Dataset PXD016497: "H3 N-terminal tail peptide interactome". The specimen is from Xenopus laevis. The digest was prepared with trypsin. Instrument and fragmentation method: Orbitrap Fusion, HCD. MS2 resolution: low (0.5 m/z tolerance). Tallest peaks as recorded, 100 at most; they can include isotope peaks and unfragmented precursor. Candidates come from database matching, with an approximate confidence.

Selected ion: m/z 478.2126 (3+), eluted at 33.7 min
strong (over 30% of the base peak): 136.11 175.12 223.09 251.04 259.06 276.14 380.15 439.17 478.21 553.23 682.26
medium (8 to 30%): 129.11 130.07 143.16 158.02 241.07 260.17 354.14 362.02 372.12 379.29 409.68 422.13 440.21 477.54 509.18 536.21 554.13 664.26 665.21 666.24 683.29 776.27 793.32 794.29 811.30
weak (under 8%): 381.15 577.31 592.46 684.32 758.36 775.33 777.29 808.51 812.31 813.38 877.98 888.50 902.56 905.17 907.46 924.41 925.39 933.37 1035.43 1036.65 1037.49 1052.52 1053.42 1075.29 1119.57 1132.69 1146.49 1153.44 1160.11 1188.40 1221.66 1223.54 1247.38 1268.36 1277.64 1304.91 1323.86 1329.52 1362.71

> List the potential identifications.
1) SYEELEENYTR (prob. 99%)

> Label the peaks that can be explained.
imm Y	136.11
y1-NH3	158.02
y1	175.12
a2	223.09
b2	251.04
y2-NH3	259.06
y2	276.14
b3-H2O	362.02
b3	380.15
b3 iso1	381.15
y3-NH3	422.13
y3	439.17
b4	509.18
y4-NH3	536.21
y4	553.23
y4 iso1	554.13
y5-H2O or y10-H2O(2+)	664.26
y5	682.26
y5 iso1	683.29
y6-H2O	793.32
y6-NH3	794.29
y6	811.30
y6 iso1	812.31
y7-NH3	907.46
y7	924.41
y7 iso1	925.39
y8	1053.42

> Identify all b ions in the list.
b2, b3 and b4.

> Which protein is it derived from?
Pyruvate carboxylase (LOC108715122, A0A1L8GCZ4), residues 209 to 219; it is shared, with other genes numbering 1.